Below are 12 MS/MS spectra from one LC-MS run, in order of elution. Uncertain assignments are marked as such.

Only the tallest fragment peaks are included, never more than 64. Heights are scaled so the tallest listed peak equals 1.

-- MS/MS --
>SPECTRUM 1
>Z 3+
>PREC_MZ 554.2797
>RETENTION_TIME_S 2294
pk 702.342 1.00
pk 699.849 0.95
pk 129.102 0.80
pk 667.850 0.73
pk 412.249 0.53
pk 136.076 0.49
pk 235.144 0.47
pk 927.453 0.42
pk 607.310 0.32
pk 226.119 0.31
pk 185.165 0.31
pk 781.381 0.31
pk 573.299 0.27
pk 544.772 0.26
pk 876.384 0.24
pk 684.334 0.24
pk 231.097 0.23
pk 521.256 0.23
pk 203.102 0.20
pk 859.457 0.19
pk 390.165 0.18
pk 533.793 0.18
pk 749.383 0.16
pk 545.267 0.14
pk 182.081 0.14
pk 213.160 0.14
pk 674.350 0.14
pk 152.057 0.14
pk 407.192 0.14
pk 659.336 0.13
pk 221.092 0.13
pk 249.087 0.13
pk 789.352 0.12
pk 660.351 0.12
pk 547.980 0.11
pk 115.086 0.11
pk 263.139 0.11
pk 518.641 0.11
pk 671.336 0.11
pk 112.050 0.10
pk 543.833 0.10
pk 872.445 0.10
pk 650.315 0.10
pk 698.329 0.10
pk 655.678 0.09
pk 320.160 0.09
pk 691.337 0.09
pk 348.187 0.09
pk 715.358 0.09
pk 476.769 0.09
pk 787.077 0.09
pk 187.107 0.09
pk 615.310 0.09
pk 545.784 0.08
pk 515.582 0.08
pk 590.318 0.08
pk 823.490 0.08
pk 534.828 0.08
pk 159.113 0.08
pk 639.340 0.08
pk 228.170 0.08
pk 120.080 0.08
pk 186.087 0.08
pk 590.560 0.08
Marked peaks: 136.08 is Imm-Y; 226.12 is PGA internal; 235.14 is a2; 263.14 is b2; 320.16 is b3; 412.25 is y8^2; 476.77 is y9^2; 521.26 is y14^3; 533.79 is y10^2; 607.31 is y11^2; 639.34 is y12-64^2; 667.85 is y13-64^2; 671.34 is y12^2; 691.34 is y13-17^2; 699.85 is y13^2; 749.38 is y14-64^2; 781.38 is y14^2; 823.49 is y8
Candidate: VYGQM[Oxidation]NEPPGARARV [high]

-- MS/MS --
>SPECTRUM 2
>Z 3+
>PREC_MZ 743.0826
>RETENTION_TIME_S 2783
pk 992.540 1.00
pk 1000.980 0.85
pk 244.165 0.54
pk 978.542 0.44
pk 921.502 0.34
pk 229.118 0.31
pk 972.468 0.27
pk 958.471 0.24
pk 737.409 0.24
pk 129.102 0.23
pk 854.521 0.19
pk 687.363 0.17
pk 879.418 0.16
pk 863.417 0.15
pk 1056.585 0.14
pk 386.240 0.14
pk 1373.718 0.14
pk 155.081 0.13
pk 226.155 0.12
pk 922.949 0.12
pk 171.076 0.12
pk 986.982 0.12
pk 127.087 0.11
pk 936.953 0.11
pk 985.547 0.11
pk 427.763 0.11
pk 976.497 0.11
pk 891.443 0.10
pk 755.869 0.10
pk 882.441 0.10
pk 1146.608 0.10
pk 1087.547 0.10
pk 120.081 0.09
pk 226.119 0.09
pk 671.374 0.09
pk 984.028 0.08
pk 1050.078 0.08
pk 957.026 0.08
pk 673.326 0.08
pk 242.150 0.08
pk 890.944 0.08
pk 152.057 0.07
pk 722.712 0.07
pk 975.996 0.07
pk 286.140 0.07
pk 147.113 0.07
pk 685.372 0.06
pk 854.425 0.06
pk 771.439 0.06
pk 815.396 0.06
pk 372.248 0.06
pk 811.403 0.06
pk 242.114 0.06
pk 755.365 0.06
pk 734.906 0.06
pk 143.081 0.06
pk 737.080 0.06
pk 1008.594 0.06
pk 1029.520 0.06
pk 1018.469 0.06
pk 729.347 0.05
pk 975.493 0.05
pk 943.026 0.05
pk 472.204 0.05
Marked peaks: 129.10 is y1-18; 147.11 is y1; 226.16 is y2-18; 244.17 is y2; 386.24 is y4; 427.76 is b7^2; 687.36 is y13^2; 737.08 is parent-18^3; 737.41 is parent-17^3; 854.52 is b7; 921.50 is b16^2; 957.03 is b17^2; 984.03 is b18-17^2; 985.55 is y9; 992.54 is b18^2; 1008.59 is b9; 1050.08 is y19^2; 1056.59 is y10; 1373.72 is y13
Candidate: KVRIQTQPGYANTLRDAAPK [fairly high]

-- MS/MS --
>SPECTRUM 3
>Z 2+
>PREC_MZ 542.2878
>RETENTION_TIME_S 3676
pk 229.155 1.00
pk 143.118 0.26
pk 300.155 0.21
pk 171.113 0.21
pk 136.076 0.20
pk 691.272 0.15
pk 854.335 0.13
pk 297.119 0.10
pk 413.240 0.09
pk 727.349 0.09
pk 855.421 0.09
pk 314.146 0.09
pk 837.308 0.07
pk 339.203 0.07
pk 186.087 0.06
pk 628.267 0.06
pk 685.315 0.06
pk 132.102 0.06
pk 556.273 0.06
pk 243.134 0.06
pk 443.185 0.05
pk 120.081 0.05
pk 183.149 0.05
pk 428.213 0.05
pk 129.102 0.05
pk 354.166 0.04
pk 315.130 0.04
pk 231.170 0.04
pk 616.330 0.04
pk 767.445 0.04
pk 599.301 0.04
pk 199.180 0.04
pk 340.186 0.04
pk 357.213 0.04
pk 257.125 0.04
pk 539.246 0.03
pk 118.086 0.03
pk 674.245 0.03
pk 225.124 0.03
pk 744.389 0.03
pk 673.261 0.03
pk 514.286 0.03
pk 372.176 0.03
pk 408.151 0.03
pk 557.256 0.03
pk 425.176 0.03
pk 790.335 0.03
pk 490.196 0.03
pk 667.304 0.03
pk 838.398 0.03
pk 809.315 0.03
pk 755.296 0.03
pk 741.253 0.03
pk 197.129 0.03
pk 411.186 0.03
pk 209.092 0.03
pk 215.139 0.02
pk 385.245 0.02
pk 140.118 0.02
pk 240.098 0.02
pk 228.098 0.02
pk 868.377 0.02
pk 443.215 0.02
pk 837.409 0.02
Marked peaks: 132.10 is y1; 143.12 is a2; 171.11 is b2; 186.09 is GQ internal; 215.14 is EL-28 internal; 225.12 is EL-18 internal; 229.16 is y2; 243.13 is EL internal; 257.13 is QQ internal; 297.12 is EGQ-18 internal; 300.16 is b3; 314.15 is GQQ internal; 315.13 is EGQ internal; 339.20 is y3-18; 340.19 is y3-17; 354.17 is ELE-18 internal; 357.21 is y3; 372.18 is ELE internal; 385.25 is a4; 413.24 is b4; 428.21 is LEGQ internal; 443.19 is EGQQ internal; 599.30 is b6; 837.41 is b8-18; 838.40 is b8-17; 855.42 is b8
Candidate: AVELEGQQPI [high]

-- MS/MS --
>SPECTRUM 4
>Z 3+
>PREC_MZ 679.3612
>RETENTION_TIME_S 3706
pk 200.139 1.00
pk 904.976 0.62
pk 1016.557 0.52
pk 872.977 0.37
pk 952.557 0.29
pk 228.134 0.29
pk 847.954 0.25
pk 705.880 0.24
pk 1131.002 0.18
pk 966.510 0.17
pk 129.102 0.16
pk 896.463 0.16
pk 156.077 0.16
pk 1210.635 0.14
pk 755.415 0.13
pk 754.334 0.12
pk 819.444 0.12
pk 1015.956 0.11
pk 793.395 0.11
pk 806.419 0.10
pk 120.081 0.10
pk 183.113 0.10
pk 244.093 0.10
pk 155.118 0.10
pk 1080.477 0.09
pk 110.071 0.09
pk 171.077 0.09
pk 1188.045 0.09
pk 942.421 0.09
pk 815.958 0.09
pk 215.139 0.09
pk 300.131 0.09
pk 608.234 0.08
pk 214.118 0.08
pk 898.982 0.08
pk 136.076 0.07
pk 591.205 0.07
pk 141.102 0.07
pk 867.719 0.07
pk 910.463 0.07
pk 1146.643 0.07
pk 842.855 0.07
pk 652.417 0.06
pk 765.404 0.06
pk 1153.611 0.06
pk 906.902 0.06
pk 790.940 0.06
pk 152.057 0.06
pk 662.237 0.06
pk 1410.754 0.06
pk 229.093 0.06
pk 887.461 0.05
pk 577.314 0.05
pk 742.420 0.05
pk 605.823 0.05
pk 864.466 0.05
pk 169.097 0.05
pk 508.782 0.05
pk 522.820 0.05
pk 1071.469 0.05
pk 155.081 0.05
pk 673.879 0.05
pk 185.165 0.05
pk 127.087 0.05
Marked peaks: 110.07 is Imm-H; 200.14 is a2; 228.13 is b2; 229.09 is NGG internal; 300.13 is NGGA internal; 508.78 is y10^2; 577.31 is y11^2; 605.82 is y12^2; 673.88 is y14-64^2; 705.88 is y14^2; 742.42 is y8-64; 755.42 is y15^2; 790.94 is y16^2; 806.42 is y8; 815.96 is y18-64^2; 819.44 is y17^2; 847.95 is y18^2; 872.98 is y19-64^2; 896.46 is y19-17^2; 904.98 is y19^2; 952.56 is y10-64; 1016.56 is y10; 1146.64 is y12-64; 1153.61 is y11; 1210.64 is y12; 1410.75 is y14
Candidate: NINGGAVSLGHPIGM[Oxidation]SGARIV [high]

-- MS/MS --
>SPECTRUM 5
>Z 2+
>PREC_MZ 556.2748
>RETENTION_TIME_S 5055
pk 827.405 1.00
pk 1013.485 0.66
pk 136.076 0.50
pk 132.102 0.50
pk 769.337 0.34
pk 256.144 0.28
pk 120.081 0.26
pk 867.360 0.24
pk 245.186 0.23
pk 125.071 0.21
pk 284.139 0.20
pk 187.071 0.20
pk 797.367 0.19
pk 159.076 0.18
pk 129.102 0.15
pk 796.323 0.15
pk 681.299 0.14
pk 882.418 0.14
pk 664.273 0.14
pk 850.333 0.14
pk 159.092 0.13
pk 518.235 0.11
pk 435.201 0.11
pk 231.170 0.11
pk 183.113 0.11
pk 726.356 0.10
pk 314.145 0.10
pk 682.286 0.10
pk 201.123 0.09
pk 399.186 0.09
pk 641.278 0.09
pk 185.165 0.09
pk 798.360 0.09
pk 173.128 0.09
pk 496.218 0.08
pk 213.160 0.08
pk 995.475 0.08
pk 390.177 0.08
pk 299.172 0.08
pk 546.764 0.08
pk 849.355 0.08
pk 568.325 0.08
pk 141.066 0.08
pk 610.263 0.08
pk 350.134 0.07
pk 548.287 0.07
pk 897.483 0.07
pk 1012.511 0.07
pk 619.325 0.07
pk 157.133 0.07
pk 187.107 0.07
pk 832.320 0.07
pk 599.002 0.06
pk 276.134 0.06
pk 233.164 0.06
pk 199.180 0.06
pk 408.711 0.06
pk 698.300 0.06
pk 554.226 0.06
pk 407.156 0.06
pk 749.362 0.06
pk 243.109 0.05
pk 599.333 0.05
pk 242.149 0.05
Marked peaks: 120.08 is Imm-F; 132.10 is y1; 136.08 is Imm-Y; 159.08 is a2; 187.07 is b2; 245.19 is y2; 299.17 is NAL internal; 314.15 is QNA internal; 350.13 is b3; 390.18 is FQN internal; 407.16 is b4; 496.22 is YGFQ internal; 554.23 is b5; 664.27 is b6-18; 682.29 is b6; 796.32 is b7; 849.36 is b8-18; 850.33 is b8-17; 867.36 is b8
Candidate: GEYGFQNALI [high]

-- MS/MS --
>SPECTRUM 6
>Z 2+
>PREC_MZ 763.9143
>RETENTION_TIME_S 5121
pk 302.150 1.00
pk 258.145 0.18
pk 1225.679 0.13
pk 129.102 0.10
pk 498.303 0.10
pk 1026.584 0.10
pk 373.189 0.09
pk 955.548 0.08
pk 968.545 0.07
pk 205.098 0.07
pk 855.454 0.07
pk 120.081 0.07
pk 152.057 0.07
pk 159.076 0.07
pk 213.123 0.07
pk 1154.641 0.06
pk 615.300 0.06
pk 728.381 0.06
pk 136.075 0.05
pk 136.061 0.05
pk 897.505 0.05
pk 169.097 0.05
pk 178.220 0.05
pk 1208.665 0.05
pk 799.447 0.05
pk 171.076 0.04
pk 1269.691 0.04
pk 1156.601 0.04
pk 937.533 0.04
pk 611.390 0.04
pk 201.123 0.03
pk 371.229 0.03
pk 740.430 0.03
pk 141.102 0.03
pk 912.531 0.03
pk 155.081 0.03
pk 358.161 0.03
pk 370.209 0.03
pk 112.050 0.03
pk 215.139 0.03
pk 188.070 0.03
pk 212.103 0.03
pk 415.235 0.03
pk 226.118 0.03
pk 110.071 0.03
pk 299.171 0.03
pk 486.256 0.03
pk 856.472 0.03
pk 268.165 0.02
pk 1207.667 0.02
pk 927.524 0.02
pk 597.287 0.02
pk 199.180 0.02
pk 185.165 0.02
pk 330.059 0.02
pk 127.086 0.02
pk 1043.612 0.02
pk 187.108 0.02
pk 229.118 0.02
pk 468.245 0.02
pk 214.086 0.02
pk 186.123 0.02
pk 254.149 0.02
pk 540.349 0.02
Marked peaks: 141.10 is AP-28 internal; 159.08 is b2; 169.10 is AP internal; 201.12 is LD-28 internal; 205.10 is y1; 229.12 is LD internal; 258.15 is b3; 299.17 is VAQ internal; 302.15 is y2; 358.16 is LDE internal; 370.21 is VAQA internal; 371.23 is b4; 373.19 is y3; 468.25 is b5-18; 486.26 is b5; 597.29 is b6-18; 615.30 is b6; 728.38 is b7; 799.45 is y7; 856.47 is b8; 912.53 is y8; 937.53 is b9-18; 955.55 is b9; 1026.58 is b10; 1154.64 is b11; 1156.60 is y10; 1207.67 is b12-18; 1225.68 is b12; 1269.69 is y11
Candidate: SAVLDELKVAQAPW [high]

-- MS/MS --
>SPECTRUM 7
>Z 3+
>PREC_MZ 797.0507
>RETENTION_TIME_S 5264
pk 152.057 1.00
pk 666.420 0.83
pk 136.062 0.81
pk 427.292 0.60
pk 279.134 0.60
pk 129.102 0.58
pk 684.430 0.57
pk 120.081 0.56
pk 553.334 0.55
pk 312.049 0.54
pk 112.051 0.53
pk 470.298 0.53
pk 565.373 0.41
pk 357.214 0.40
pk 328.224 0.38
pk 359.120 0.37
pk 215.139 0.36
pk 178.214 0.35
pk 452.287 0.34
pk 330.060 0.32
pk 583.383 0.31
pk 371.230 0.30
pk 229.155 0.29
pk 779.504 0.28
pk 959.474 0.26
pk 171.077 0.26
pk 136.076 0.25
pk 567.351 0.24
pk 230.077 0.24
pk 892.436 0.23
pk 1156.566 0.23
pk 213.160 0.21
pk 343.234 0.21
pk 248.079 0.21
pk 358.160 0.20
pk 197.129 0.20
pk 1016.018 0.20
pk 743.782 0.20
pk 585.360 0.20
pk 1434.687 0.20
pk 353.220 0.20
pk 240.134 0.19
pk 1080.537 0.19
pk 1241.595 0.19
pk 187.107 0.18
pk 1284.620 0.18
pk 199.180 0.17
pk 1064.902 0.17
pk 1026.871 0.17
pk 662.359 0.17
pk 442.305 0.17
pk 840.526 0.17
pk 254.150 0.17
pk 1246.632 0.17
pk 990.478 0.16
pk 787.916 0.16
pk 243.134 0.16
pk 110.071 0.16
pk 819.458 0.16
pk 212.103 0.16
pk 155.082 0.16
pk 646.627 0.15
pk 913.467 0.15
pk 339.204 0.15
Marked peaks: 120.08 is Imm-F; 136.08 is Imm-Y; 230.08 is b2; 279.13 is y2; 359.12 is b3; 959.47 is y16^2; 1016.02 is y17^2; 1080.54 is y18^2
Candidate: NDELEIIEGMKFDRGYISPY [low]

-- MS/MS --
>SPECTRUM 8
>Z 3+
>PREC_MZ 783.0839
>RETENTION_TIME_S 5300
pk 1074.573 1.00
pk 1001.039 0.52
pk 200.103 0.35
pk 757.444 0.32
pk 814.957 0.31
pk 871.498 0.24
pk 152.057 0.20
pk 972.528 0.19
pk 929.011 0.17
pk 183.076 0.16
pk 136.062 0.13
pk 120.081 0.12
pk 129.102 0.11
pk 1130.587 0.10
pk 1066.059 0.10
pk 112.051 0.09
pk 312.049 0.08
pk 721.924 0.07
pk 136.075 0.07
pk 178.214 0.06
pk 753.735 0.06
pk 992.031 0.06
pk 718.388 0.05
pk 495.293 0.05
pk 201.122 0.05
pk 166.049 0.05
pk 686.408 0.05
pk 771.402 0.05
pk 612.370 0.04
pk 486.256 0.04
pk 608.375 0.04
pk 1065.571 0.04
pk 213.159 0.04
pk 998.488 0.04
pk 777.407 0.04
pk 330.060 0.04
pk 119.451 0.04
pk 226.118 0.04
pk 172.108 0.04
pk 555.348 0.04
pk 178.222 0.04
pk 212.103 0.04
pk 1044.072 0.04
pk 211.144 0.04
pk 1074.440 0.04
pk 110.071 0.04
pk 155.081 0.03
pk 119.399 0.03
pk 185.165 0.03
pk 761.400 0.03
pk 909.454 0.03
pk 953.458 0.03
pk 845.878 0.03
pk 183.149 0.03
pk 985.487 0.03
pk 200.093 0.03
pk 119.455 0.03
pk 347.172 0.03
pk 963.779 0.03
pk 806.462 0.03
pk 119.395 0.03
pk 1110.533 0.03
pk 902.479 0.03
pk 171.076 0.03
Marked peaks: 120.08 is Imm-F; 172.11 is a2; 183.08 is b2-17; 200.10 is b2; 201.12 is LS internal; 347.17 is b3; 686.41 is y12^2; 721.92 is y13^2; 757.44 is y14^2; 777.41 is parent-17^3; 814.96 is y15^2; 871.50 is y16^2; 929.01 is y17^2; 972.53 is y18^2; 992.03 is y19-18^2; 1001.04 is y19^2; 1065.57 is y20-18^2; 1066.06 is y20-17^2; 1074.57 is y20^2
Candidate: AQFGSDLDAATQQLLSRGVRLT [fairly high]

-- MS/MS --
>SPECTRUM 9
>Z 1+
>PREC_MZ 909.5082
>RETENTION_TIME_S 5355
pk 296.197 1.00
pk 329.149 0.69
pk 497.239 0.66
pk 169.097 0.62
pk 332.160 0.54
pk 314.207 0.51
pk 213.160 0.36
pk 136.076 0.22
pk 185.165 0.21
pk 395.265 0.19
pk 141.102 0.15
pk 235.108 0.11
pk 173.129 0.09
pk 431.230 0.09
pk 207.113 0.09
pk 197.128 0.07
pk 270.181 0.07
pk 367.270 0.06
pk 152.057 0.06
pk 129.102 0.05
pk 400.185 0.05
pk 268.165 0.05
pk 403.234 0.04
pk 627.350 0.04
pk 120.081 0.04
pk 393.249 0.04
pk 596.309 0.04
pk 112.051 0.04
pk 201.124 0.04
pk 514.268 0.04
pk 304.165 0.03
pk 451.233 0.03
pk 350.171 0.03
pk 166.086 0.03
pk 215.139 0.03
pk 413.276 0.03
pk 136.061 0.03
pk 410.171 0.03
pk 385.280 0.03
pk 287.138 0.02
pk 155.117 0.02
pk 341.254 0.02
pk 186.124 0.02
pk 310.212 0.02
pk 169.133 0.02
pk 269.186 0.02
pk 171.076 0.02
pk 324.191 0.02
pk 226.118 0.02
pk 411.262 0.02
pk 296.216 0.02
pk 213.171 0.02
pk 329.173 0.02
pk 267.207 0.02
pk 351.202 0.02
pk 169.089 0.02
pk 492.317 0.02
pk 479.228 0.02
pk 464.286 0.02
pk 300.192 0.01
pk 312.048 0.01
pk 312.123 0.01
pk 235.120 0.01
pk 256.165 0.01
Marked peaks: 120.08 is Imm-F; 136.08 is Imm-Y; 141.10 is PA-28 internal; 166.09 is y1; 169.10 is PA internal; 169.13 is VP-28 internal; 173.13 is TV-28 internal; 185.17 is a2; 197.13 is VP internal; 201.12 is TV internal; 207.11 is AY-28 internal; 213.16 is b2; 215.14 is IT internal; 235.11 is AY internal; 268.17 is VPA internal; 314.21 is b3; 329.15 is y2; 332.16 is PAY internal; 385.28 is a4; 395.27 is b4-18; 400.19 is y3; 411.26 is ITVP internal; 413.28 is b4; 431.23 is VPAY internal; 479.23 is y4-18; 492.32 is b5-18; 497.24 is y4; 596.31 is y5
Candidate: VITVPAYF [fairly high]

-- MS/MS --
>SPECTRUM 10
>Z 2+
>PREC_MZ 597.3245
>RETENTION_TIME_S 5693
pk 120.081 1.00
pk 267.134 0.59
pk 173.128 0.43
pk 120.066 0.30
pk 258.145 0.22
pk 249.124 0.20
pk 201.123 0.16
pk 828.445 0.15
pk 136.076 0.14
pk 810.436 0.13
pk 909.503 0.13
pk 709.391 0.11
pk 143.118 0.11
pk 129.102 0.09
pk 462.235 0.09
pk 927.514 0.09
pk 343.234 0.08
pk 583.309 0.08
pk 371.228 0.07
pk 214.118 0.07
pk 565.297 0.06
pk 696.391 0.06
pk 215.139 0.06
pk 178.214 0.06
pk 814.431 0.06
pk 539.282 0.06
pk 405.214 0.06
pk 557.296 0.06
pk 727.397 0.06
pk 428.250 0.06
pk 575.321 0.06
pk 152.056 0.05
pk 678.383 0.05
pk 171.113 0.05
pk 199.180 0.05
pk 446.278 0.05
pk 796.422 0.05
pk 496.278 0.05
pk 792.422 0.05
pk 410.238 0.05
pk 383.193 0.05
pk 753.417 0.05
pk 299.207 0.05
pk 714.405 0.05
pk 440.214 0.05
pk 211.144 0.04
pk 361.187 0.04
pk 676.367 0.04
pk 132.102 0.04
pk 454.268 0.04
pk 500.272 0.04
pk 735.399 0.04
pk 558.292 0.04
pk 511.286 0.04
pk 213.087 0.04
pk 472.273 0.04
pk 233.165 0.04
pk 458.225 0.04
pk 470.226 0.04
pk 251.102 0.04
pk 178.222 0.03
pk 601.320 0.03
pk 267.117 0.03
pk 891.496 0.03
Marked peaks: 120.07 is y1; 120.08 is Imm-F; 143.12 is LG-28 internal; 171.11 is LG internal; 173.13 is a2; 201.12 is b2; 214.12 is GGV internal; 215.14 is TL internal; 249.12 is y2-18; 258.15 is b3; 267.13 is y2; 343.23 is a4; 361.19 is GGVF internal; 371.23 is b4; 405.21 is y4-18; 462.24 is y5-18; 500.27 is b5; 575.32 is y6-18; 583.31 is b6-18; 601.32 is b6; 676.37 is y7-18; 696.39 is b7-18; 714.41 is b7; 753.42 is b8-18; 810.44 is b9-18; 828.45 is b9; 909.50 is b10-18; 927.51 is b10
Candidate: SLGIETLGGVFT [high]

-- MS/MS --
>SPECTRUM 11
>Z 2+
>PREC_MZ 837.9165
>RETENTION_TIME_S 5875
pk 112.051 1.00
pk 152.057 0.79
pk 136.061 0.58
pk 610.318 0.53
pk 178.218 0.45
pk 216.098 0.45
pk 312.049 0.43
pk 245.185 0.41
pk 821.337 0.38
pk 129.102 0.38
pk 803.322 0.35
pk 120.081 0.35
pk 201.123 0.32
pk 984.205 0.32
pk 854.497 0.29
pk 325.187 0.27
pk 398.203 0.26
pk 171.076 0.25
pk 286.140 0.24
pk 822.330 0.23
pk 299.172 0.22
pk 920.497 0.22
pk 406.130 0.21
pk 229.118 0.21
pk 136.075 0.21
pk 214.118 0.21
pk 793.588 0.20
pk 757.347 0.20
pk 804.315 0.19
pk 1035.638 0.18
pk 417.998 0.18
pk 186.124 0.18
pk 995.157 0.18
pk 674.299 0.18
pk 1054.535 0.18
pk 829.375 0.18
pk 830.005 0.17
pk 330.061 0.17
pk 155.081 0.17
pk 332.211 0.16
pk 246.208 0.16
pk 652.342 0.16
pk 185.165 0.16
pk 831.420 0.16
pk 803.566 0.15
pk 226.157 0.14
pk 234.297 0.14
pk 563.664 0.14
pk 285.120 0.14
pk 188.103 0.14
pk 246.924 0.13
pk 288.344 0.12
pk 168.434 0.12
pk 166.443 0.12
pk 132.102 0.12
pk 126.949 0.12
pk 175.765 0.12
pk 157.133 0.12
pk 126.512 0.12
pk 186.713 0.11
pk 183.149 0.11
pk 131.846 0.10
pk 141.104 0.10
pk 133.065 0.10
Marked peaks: 132.10 is y1; 188.10 is a2; 216.10 is b2; 245.19 is y2; 285.12 is b3-18; 398.20 is b4-18; 674.30 is b6; 803.32 is b7-18; 804.32 is b7-17; 821.34 is b7; 854.50 is y8
Candidate: NTSIEEM[Oxidation]PLNVADLI [fairly high]

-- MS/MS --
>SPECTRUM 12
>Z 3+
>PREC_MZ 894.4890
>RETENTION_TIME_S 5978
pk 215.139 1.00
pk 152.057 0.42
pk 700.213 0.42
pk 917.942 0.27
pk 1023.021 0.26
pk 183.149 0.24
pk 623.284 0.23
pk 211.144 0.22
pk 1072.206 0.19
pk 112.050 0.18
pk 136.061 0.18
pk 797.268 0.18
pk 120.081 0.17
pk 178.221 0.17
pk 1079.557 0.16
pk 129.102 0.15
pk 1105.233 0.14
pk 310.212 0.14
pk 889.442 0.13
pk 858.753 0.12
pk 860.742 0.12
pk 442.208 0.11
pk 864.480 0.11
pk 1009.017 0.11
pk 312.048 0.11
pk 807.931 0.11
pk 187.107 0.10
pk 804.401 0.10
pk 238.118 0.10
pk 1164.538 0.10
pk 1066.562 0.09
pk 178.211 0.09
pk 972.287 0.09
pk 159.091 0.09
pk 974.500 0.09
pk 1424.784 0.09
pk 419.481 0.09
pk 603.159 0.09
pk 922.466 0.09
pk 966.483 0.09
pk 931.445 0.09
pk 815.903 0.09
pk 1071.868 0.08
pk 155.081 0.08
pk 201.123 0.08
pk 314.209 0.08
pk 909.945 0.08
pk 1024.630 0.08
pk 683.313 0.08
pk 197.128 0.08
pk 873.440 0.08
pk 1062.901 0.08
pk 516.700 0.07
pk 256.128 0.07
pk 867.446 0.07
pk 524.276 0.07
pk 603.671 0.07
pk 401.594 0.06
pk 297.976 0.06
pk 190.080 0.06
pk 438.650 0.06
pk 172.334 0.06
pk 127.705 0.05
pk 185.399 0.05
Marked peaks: 120.08 is Imm-F; 197.13 is y2-18; 215.14 is y2; 310.21 is PIV internal; 314.21 is y3; 815.90 is b14^2; 867.45 is b8-18; 889.44 is b15^2; 917.94 is b16^2; 966.48 is b17^2; 1023.02 is b18^2; 1079.56 is b19^2
Candidate: TDVDPKTKVM[Oxidation]QEEIFGPILPIVPV [fairly high]

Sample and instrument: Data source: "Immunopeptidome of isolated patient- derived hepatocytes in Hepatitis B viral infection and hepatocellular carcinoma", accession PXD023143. Source organism: Homo sapiens. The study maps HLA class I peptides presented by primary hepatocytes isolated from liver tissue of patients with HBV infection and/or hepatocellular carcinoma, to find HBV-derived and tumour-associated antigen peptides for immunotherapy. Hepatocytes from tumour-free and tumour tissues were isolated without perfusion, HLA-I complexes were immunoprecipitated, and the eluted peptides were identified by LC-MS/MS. Recorded for this sample: extract: HLA-I bound peptides (immunoprecipitation). Peptides analyzed as is, no protease digest. Instrument and fragmentation method: Orbitrap Fusion Lumos, HCD.